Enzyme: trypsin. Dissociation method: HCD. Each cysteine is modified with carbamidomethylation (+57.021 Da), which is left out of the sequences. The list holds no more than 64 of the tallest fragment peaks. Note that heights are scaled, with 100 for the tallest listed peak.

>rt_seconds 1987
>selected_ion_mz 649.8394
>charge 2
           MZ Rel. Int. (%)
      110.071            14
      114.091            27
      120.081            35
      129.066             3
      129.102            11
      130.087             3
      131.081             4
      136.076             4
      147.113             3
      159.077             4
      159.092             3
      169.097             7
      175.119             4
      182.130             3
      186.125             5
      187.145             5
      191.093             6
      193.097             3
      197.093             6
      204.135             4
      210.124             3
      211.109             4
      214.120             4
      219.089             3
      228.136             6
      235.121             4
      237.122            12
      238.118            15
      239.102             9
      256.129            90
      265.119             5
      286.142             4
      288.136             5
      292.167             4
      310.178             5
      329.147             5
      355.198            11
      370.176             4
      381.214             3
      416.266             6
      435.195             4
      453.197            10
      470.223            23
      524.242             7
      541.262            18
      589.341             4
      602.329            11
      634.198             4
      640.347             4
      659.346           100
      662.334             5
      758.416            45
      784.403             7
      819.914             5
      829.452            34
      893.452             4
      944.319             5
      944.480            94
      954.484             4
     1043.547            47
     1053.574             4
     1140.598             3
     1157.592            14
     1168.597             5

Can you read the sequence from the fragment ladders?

The precursor ion (m/z 649.8394, charge 2+) has a neutral mass of 1297.664 Da.

y ions read from the C-terminal end; the starting point is water plus a proton (19.018):
y1 175.119: +156.101 = R
y 416.266: +241.147 = maybe L/I + Q; order not shown
y 602.329: +186.063 = maybe W, or A + D, or E + G; order not shown
y 659.346: +57.017 = G
y 758.416: +99.070 = V
y 829.452: +71.036 = A
y 944.480: +115.028 = D
y 1043.547: +99.067 = V
y 1157.592: +114.045 = N
MH+ - last y ion: 141.08 = V with the terminal +42.01

From the N-terminus, the b series, with one proton (1.007) as its origin:
b 256.129: +255.122 = residues left unassigned
b 355.198: +99.069 = V
b 470.223: +115.025 = D
b 541.262: +71.039 = A

From these steps alone: (ac)-VNVDAVG{186.063}{241.147}R.

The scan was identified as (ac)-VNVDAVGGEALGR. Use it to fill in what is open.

186.063 = GE (calculated 186.064)
241.147 = ALG (calculated 241.143)
The peptide's calculated mass is 1297.663 Da.

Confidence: almost certain
Fragment matches: 114.091 a1 | 175.119 y1 | 186.125 NV-CO internal | 214.120 NV internal | 228.136 a2 | 238.118 b2-H2O | 239.102 b2-NH3 | 256.129 b2 | 286.142 VDA internal | 329.147 NVD internal | 355.198 b3 | 416.266 y4 | 453.197 b4-NH3 | 470.223 b4 | 541.262 b5 | 602.329 y6 | 659.346 y7 | 758.416 y8 | 829.452 y9 | 944.480 y10 | 1043.547 y11 | 1157.592 y12